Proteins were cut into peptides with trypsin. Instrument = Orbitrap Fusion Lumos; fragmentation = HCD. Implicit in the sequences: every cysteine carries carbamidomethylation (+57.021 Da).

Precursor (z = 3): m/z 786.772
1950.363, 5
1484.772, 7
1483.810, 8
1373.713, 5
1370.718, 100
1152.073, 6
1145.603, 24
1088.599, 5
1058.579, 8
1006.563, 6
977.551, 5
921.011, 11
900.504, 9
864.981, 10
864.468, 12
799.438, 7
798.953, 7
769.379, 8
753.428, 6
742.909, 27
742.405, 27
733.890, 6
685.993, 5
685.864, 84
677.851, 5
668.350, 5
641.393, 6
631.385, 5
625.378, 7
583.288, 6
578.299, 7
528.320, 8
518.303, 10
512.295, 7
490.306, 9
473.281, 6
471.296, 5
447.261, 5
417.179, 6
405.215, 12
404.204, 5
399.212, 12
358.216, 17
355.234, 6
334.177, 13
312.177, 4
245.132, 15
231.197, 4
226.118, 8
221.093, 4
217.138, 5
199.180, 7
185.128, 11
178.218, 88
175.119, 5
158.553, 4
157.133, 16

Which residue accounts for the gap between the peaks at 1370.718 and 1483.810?
It works out to 113.092, which fits leucine or isoleucine (L/I) (residue mass 113.084).

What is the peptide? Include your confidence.
- ALYGLLMLLPQSSAFQLLSHR (99%)

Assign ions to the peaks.
y1: 175.119
y2: 312.177
y3: 399.212
y4: 512.295
y5: 625.378
y6: 753.428
y7: 900.504
y9: 1058.579
y10: 1145.603
y12: 1370.718
y12^2+: 685.864
y13: 1483.810
y13^2+: 742.405
y14^2+: 798.953
y15^2+: 864.468
y16^2+: 921.011
y17^2+: 977.551
b2: 185.128
b4: 405.215
b5: 518.303
b6: 631.385
y13-17^2+: 733.890
a2: 157.133
a5: 490.306
internal LM-28: 217.138
internal YG: 221.093
internal PQ: 226.118
internal LM: 245.132
internal LYG: 334.177
internal QLL: 355.234
internal LLM: 358.216
internal LYGL: 447.261
y13^2+ isotope: 742.909